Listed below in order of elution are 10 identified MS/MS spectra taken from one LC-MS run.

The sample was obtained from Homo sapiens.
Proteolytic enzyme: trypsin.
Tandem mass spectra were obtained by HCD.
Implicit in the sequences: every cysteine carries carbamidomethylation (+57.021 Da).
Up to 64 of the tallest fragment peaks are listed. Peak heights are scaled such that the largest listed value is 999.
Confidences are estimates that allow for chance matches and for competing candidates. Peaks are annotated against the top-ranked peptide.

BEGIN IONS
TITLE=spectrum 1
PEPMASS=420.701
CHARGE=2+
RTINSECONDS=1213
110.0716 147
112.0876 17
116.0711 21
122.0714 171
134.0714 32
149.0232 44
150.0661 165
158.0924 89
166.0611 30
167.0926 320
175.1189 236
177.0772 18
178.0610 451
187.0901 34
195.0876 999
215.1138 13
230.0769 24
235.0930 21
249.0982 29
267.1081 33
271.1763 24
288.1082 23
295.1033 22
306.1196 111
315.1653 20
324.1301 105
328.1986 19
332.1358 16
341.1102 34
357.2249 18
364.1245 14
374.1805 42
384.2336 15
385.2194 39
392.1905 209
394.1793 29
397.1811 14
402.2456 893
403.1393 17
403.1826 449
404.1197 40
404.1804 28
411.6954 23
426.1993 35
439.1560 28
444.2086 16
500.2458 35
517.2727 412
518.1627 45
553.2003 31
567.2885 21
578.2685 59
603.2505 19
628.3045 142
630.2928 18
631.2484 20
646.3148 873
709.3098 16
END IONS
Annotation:
- 110.07: H immonium
- 112.09: R-NH3 immonium
- 158.09: y1-NH3
- 167.09: a2
- 175.12: y1
- 177.08: b2-H2O
- 195.09: b2
- 230.08: DGG internal
- 249.10: HE-H2O internal
- 267.11: HE internal
- 271.18: y2-NH3
- 306.12: b3-H2O
- 324.13: b3
- 328.20: y3-NH3
- 384.23: y4-H2O
- 385.22: y4-NH3
- 392.19: y7++
- 402.25: y4
- 411.70: precursor-H2O++
- 439.16: b4
- 500.25: y5-NH3
- 517.27: y5
- 553.20: b6
- 628.30: y6-H2O
- 646.31: y6
Candidates, best first:
#1 GHEDGGIR: 0.99
Chemical formula: C33H53N13O13 | Order not fixed by the main ion series: none

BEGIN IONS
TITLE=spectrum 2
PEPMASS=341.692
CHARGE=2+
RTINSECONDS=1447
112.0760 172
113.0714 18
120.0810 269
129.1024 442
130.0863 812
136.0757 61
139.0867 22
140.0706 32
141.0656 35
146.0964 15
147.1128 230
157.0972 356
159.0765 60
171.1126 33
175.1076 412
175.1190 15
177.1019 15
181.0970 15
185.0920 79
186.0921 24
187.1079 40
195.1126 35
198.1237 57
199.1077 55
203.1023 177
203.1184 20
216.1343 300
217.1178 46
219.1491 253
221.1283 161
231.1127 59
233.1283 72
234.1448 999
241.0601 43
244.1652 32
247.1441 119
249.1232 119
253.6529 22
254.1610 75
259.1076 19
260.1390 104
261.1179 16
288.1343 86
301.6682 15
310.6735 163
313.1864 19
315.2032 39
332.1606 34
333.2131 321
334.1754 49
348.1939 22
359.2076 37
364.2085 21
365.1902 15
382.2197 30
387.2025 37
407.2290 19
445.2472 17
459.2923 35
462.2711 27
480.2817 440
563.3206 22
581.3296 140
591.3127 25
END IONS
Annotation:
- 120.08: F immonium
- 129.10: y1-H2O
- 130.09: y1-NH3
- 147.11: y1
- 175.11: a2
- 185.09: b2-H2O
- 187.11: VS internal
- 203.10: b2
- 216.13: y2-H2O
- 217.12: y2-NH3
- 219.15: FV-CO internal
- 221.13: TF-CO internal
- 231.11: TF-H2O internal
- 234.14: y2
- 247.14: FV internal
- 249.12: TF internal
- 315.20: y3-H2O
- 332.16: b3-H2O
- 333.21: y3
- 334.18: FVS internal
- 348.19: TFV internal
- 462.27: y4-H2O
- 480.28: y4
- 563.32: y5-H2O
- 581.33: y5
Candidates, best first:
#1 TTFVSK: 0.99
Chemical formula: C31H51N7O10 | Order not fixed by the main ion series: none

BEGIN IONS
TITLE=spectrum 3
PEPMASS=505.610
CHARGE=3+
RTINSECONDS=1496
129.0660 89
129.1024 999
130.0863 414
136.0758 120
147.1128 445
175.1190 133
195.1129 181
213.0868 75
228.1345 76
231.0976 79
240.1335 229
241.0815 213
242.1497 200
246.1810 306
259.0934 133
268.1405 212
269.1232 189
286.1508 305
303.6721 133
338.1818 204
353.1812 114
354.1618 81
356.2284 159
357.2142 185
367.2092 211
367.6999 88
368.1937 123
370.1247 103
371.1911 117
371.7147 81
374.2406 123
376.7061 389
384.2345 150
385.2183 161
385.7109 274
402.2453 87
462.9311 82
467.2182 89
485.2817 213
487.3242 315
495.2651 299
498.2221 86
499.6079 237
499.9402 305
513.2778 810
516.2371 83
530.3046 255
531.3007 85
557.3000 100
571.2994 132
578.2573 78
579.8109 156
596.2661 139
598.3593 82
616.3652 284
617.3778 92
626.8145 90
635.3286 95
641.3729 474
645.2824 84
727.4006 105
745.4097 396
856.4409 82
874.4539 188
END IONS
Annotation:
- 129.10: y1-H2O
- 130.09: y1-NH3
- 147.11: y1
- 228.13: VQ internal
- 231.10: EE-CO internal
- 241.08: EE-H2O internal
- 242.15: LQ internal
- 246.18: y2
- 259.09: EE internal
- 268.14: b2-H2O
- 269.12: b2-NH3
- 286.15: b2
- 353.18: ELQ-H2O internal
- 356.23: y3-H2O
- 357.21: y3-NH3
- 367.21: b3-H2O
- 368.19: b3-NH3
- 371.19: ELQ internal
- 374.24: y3
- 376.71: b6-H2O++
- 384.23: RVQ internal
- 385.22: b3
- 385.71: b6++
- 485.28: a4
- 487.32: y4
- 495.27: b4-H2O
- 499.61: precursor-H2O+++
- 499.94: precursor-NH3+++
- 513.28: b4
- 571.30: b9++
- 598.36: y5-H2O
- 616.37: y5
- 626.81: b10-NH3++
- 635.33: b10++
- 641.37: b5
- 727.40: y6-H2O
- 745.41: y6
- 856.44: y7-H2O
- 874.45: y7
Candidates, best first:
#1 ERVQKEEELQVK: 0.99
Chemical formula: C64H111N19O23 | Order not fixed by the main ion series: E1-R2

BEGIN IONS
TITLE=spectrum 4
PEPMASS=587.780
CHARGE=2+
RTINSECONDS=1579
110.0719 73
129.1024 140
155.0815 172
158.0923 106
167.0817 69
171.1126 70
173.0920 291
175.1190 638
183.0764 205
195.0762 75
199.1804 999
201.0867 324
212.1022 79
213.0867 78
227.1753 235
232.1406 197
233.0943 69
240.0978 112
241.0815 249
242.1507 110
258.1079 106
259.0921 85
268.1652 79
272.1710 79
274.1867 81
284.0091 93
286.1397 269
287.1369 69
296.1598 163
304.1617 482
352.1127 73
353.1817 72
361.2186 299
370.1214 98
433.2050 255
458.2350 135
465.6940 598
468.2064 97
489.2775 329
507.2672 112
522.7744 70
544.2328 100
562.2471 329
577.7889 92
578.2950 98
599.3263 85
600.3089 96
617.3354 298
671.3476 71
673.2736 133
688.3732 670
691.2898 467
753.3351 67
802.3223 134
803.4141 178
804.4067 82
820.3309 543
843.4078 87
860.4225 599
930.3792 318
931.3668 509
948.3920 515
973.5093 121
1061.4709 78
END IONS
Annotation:
- 158.09: y1-NH3
- 175.12: y1
- 199.18: a2
- 227.18: b2
- 240.10: QE-H2O internal
- 241.08: EE-H2O internal
- 242.15: LQ internal
- 258.11: QE internal
- 259.09: EE internal
- 287.14: y2-NH3
- 304.16: y2
- 433.21: y3
- 465.69: y7-H2O++
- 544.23: y4-H2O
- 562.25: y4
- 673.27: y5-H2O
- 691.29: y5
- 802.32: y6-H2O
- 820.33: y6
- 930.38: y7-H2O
- 931.37: y7-NH3
- 948.39: y7
- 1061.47: y8
Candidates, best first:
#1 LLQEEEQ(deam)ER: 0.99
Chemical formula: C48H79N13O21 | Order not fixed by the main ion series: none

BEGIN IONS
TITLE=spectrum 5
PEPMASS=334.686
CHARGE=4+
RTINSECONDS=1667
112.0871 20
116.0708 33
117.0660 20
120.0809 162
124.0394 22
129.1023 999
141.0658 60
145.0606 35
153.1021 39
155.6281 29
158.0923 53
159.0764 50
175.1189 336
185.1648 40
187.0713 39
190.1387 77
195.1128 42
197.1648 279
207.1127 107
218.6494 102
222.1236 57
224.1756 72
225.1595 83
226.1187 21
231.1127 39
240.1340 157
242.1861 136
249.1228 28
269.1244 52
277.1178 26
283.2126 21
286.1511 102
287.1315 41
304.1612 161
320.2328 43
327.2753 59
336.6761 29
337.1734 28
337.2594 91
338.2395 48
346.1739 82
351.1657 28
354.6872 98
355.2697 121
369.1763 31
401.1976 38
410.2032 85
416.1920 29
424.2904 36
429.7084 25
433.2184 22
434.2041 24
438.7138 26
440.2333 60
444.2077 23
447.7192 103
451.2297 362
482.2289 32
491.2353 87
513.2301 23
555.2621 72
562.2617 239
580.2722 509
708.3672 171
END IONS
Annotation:
- 112.09: R-NH3 immonium
- 117.07: SG-CO internal
- 120.08: F immonium
- 145.06: SG internal
- 158.09: y1-NH3
- 159.08: GE-CO internal
- 175.12: y1
- 187.07: GE internal
- 224.18: b2-H2O
- 225.16: b2-NH3
- 226.12: y3++
- 242.19: b2
- 249.12: EF-CO internal
- 277.12: EF internal
- 286.15: y2-H2O
- 287.13: y2-NH3
- 304.16: y2
- 327.28: a3
- 337.26: b3-H2O
- 338.24: b3-NH3
- 346.17: y5-NH3++
- 354.69: y5++
- 355.27: b3
- 410.20: y6-H2O++
- 424.29: b4-H2O
- 433.22: y3-H2O
- 434.20: y3-NH3
- 438.71: y7-H2O++
- 444.21: GEKE internal
- 447.72: y7++
- 451.23: y3
- 482.23: y8-H2O++
- 491.24: y8++
- 562.26: y4-H2O
- 580.27: y4
- 708.37: y5
Candidates, best first:
#1 KILSGEKEFER: 0.99
Chemical formula: C59H98N16O19 | Order not fixed by the main ion series: K1-I2, G5-E6

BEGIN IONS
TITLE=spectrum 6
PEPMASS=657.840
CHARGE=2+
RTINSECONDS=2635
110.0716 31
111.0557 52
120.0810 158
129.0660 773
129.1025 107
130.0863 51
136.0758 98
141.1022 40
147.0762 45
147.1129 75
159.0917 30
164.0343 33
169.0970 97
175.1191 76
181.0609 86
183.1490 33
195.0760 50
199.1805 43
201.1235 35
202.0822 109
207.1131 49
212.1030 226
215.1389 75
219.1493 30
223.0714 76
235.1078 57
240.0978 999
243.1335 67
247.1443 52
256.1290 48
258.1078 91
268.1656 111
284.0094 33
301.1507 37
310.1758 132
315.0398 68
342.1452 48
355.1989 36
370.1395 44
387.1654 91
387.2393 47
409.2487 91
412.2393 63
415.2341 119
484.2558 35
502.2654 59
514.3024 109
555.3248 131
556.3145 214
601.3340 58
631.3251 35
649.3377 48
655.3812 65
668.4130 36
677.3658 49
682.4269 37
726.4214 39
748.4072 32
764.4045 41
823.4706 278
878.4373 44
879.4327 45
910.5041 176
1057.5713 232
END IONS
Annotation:
- 120.08: F immonium
- 129.10: y1-H2O
- 130.09: y1-NH3
- 136.08: Y immonium
- 141.10: PA-CO internal
- 147.11: y1
- 169.10: PA internal
- 207.11: FS-CO internal
- 219.15: VF-CO internal
- 235.11: FS internal
- 240.10: b2-H2O
- 247.14: VF internal
- 256.13: SPA internal
- 258.11: b2
- 268.17: PAV internal
- 310.18: y2
- 355.20: y6-NH3++
- 387.17: b3-H2O
- 409.25: y3
- 412.24: y7++
- 415.23: PAVF internal
- 514.30: PAVFV internal
- 556.31: y4
- 655.38: y5
- 677.37: PAVFVY internal
- 726.42: y6
- 823.47: y7
- 910.50: y8
- 1057.57: y9
Candidates, best first:
#1 (ac)-SQFSPAVFVYK: 0.99
Chemical formula: C64H91N13O17 | Order not fixed by the main ion series: S1-Q2

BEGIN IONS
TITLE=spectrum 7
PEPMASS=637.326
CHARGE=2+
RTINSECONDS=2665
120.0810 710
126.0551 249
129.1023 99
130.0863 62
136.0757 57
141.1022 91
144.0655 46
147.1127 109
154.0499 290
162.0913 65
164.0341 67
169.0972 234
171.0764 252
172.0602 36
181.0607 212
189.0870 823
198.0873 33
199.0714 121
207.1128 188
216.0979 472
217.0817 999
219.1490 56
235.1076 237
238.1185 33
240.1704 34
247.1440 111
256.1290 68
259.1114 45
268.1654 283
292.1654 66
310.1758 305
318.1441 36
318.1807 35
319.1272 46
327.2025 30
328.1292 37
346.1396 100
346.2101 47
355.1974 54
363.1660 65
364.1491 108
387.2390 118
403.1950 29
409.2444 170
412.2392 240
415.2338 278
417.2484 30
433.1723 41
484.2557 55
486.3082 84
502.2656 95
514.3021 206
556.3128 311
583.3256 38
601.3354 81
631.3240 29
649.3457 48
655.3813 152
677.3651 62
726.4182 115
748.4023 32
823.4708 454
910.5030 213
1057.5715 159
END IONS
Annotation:
- 120.08: F immonium
- 129.10: y1-H2O
- 130.09: y1-NH3
- 136.08: Y immonium
- 141.10: PA-CO internal
- 147.11: y1
- 169.10: PA internal
- 189.09: a2
- 199.07: b2-H2O
- 207.11: FS-CO internal
- 217.08: b2
- 219.15: VF-CO internal
- 235.11: FS internal
- 238.12: SPA-H2O internal
- 247.14: VF internal
- 256.13: SPA internal
- 268.17: PAV internal
- 292.17: y2-H2O
- 310.18: y2
- 318.18: AVF internal
- 346.14: b3-H2O
- 346.21: VFV internal
- 355.20: y6-NH3++
- 364.15: b3
- 403.20: FSPA internal
- 409.24: y3
- 412.24: y7++
- 415.23: PAVF internal
- 417.25: AVFV internal
- 433.17: b4-H2O
- 514.30: PAVFV internal
- 556.31: y4
- 655.38: y5
- 677.37: PAVFVY internal
- 726.42: y6
- 823.47: y7
- 910.50: y8
- 1057.57: y9
Candidates, best first:
#1 SQ(deam)FSPAVFVYK: 0.99
Chemical formula: C62H88N12O17 | Order not fixed by the main ion series: S1-Q2

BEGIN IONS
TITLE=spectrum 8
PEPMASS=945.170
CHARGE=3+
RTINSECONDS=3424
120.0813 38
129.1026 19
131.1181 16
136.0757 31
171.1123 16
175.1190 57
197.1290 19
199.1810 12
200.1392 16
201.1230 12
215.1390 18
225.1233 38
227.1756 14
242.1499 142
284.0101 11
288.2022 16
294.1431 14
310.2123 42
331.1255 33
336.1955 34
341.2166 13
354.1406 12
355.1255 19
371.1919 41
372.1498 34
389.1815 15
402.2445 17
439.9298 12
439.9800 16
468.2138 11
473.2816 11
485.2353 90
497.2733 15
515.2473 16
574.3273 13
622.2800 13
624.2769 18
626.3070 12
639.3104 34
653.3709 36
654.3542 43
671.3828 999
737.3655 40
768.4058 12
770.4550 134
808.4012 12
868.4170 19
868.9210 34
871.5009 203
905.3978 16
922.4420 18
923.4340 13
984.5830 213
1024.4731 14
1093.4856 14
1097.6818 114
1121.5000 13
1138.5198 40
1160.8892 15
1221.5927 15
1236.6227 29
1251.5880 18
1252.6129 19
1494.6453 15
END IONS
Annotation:
- 175.12: y1
- 197.13: VP internal
- 199.18: II-CO internal
- 201.12: TV internal
- 215.14: LT internal
- 225.12: b2-NH3
- 227.18: II internal
- 242.15: b2
- 288.20: y2
- 331.13: TDN internal
- 336.20: y6++
- 341.22: NII internal
- 354.14: QEN-H2O internal
- 371.19: b3
- 372.15: QEN internal
- 402.24: y3
- 468.21: b4-NH3
- 473.28: y4
- 485.24: b4
- 497.27: PTANL internal
- 574.33: y5
- 622.28: b6-NH3
- 624.28: PGPWGE internal
- 639.31: b6
- 653.37: y6-H2O
- 654.35: y6-NH3
- 671.38: y6
- 770.46: y7
- 871.50: y8
- 922.44: b8
- 984.58: y9
- 1221.59: b11
Candidates, best first:
#1 IQENPGPWGELATDNIILTVPTANLR selected as M+1: 0.90
Chemical formula: C126H202N34O40 | Order not fixed by the main ion series: I1-Q2, P5-G6, P7-W8, G9-L11, A12-I17

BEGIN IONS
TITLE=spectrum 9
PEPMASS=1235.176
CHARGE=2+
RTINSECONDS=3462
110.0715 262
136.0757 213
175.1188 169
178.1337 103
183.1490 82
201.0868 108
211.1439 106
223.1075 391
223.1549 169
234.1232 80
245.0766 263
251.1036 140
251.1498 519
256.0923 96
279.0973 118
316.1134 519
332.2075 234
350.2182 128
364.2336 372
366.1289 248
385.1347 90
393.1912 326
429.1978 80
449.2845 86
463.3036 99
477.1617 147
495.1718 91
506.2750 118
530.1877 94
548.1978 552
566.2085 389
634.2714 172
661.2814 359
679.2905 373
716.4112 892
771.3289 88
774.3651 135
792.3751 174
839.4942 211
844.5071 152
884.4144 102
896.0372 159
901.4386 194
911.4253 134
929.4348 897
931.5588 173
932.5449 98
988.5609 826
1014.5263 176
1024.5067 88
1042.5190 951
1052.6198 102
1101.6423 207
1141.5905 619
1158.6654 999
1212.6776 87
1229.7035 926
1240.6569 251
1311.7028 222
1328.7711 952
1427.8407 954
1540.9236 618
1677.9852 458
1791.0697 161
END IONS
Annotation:
- 110.07: H immonium
- 136.08: Y immonium
- 175.12: y1
- 183.15: PL-CO internal
- 201.09: EA internal
- 211.14: PL internal
- 223.11: a2
- 223.15: LH-CO internal
- 245.08: DE internal
- 251.10: b2
- 251.15: LH internal
- 279.10: YD internal
- 316.11: DEA internal
- 350.22: HLV internal
- 364.23: ILH internal
- 366.13: b3
- 393.19: y3
- 429.20: DEAI internal
- 449.28: HLVV internal
- 463.30: LHLV internal
- 477.16: b4-H2O
- 495.17: b4
- 506.28: y4
- 548.20: b5-H2O
- 566.21: b5
- 661.28: b6-H2O
- 679.29: b6
- 716.41: y6
- 774.37: b7-H2O
- 792.38: b7
- 839.49: y16++
- 844.51: y7
- 896.04: y17++
- 901.44: a8
- 911.43: b8-H2O
- 929.43: b8
- 988.56: y9
- 1014.53: a9
- 1024.51: b9-H2O
- 1042.52: b9
- 1052.62: y20++
- 1101.64: y10
- 1141.59: b10
- 1158.67: y11
- 1212.68: y12-NH3
- 1229.70: y12
- 1240.66: b11
- 1311.70: b12
- 1328.77: y13
- 1427.84: y14
- 1540.92: y15
- 1677.99: y16
- 1791.07: y17
Candidates, best first:
#1 SYDEAILHLVVAGLGSKPLISMR: 0.99
Chemical formula: C111H185N29O32S | Order not fixed by the main ion series: S1-Y2, G15-S16, P18-L19, S21-M22

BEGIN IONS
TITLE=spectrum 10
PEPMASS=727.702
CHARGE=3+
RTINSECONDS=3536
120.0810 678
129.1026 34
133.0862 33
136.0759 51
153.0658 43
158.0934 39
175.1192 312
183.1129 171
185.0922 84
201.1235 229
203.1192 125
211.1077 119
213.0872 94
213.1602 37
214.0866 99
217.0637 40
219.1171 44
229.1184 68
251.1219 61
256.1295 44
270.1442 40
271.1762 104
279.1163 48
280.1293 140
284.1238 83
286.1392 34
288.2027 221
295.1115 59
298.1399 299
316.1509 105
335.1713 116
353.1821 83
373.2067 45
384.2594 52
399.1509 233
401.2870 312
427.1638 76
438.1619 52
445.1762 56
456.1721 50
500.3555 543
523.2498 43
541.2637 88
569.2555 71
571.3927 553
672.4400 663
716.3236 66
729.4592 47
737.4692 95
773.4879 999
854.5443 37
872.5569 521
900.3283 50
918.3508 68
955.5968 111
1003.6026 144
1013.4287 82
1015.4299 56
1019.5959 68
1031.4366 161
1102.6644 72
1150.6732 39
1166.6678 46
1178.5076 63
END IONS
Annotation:
- 120.08: F immonium
- 158.09: y1-NH3
- 175.12: y1
- 185.09: PD-CO internal
- 201.12: a2
- 211.11: b2-H2O
- 213.09: PD internal
- 213.16: VI internal
- 229.12: b2
- 251.12: FM-CO internal
- 271.18: y2-NH3
- 279.12: FM internal
- 284.12: PDA internal
- 286.14: DGL internal
- 288.20: y2
- 298.14: b3-H2O
- 316.15: b3
- 373.21: VTTA internal
- 384.26: y3-NH3
- 399.15: PDAD internal
- 401.29: y3
- 445.18: b4-H2O
- 456.17: PDADG internal
- 500.36: y4
- 569.26: PDADGL internal
- 571.39: y5
- 672.44: y6
- 773.49: y7
- 854.54: y8-H2O
- 872.56: y8
- 918.35: b9
- 1003.60: y9
- 1013.43: b10-H2O
- 1031.44: b10
- 1150.67: y10
- 1178.51: b11
Candidates, best first:
#1 EVSM(ox)PDADGLFMVTTAVIIR: 0.99
Chemical formula: C95H157N23O31S2 | Order not fixed by the main ion series: E1-V2, M4-G9